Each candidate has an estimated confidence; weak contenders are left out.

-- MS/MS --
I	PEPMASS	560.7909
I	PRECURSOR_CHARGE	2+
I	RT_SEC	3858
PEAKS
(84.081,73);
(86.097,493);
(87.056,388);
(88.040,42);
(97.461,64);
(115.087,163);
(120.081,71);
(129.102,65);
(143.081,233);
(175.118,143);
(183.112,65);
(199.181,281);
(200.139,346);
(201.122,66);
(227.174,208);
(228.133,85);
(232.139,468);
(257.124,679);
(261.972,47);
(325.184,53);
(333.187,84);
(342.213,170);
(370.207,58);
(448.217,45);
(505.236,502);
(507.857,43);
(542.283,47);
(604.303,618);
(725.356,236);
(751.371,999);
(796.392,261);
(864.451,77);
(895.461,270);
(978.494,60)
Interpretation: AANIFVGTDGR
P(correct): 99%
Mods: none
Chemical formula: C48H77N15O16
Calculated monoisotopic mass: 1119.5673 Da
Precursor error: -0.0 ppm
Intensity explained: 75%
Organism: Chlamydomonas reinhardtii
Measured neutral mass: 1119.567 Da
Stretches of unproven order: T8-D9
Matched peaks:
mz,ion
751.37,y7
257.12,b3
604.30,y6
505.24,y5
86.10,Imm-L/I
232.14,y2
87.06,Imm-N
200.14,internal NI-CO
143.08,b2
342.21,a4
115.09,a2
175.12,y1
228.13,internal NI
864.45,y8
120.08,Imm-F
978.49,y9
370.21,b4
448.22,y4
88.04,Imm-D

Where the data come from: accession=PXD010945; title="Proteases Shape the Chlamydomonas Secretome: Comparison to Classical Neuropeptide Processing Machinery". Source species: Chlamydomonas reinhardtii. Recorded for this sample: material: soluble secretome of mating gametes; extract: SDS-PAGE gel slice, tryptic digest. Proteins were subjected to digestion with trypsin. Instrument = Orbitrap Fusion.